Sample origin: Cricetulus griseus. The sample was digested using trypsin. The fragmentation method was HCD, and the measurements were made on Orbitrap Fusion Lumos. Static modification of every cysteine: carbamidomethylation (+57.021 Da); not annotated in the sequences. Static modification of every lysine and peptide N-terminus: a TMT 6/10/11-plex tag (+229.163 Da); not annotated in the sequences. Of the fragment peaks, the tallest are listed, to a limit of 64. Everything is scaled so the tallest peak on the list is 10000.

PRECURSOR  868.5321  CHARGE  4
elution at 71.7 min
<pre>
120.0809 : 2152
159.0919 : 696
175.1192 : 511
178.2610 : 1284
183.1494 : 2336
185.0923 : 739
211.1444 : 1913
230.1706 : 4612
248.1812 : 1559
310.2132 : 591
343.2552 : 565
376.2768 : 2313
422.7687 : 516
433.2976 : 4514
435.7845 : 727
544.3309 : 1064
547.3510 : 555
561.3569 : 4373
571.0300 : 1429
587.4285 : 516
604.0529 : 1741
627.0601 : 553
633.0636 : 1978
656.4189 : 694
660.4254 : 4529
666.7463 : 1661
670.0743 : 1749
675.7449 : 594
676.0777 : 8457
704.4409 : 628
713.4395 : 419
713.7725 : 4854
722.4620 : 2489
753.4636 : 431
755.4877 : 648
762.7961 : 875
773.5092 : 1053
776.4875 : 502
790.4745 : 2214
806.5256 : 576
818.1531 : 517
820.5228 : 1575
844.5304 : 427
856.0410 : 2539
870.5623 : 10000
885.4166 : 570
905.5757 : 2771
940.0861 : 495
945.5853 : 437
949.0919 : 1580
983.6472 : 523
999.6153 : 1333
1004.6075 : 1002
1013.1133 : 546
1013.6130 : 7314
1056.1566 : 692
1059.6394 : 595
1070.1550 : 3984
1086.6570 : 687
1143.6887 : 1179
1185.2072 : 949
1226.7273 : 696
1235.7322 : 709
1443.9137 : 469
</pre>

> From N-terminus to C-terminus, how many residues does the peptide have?
Length: 23 residues.

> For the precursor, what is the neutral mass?
The expression (m/z − 1.00728) × 4 evaluates to 3470.099 Da.

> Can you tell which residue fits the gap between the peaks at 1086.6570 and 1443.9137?
A difference of 357.2567 is observed; it matches lysine (K) with a TMT 6/10/11-plex tag, residue mass 357.2579.

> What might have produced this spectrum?
KQEIEKPVAVSELFTTLPIVQGK, probability 99%

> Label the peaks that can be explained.
y6 870.5623; b12+++ 676.0777; b12++ 1013.6130; b13+++ 713.7725; tag ion 230.1706; y4 660.4254; y2 433.2976; y3 561.3569; b13++ 1070.1550; b10++ 905.5757; b9++ 856.0410; b6++ 722.4620; internal LP-CO 183.1494; y1 376.2768; Imm-F 120.0809; b11+++ 633.0636; internal LP 211.1444; b10+++ 604.0529; b11++ 949.0919; b8++ 820.5228; b9+++ 571.0300; b14++ 1143.6887; y3-NH3 544.3309; y5 773.5092; b12-H2O++ 1004.6075; b15-H2O++ 1185.2072; b14+++ 762.7961; y6++ 435.7845; b16-H2O++ 1235.7322; b5 1086.6570; internal PIV 310.2132; b8+++ 547.3510; y7 983.6472; b1 587.4285; b3++ 422.7687; b11-H2O++ 940.0861; b6 1443.9137; b3 844.5304

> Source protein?
Ribonuclease P protein subunit p30 (H671_3g9144, A0A061IDF5), residues 45 to 67; it is shared, with other genes numbering 2.

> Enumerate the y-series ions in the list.
y1, y2, y3, y4, y5, y6 and y7.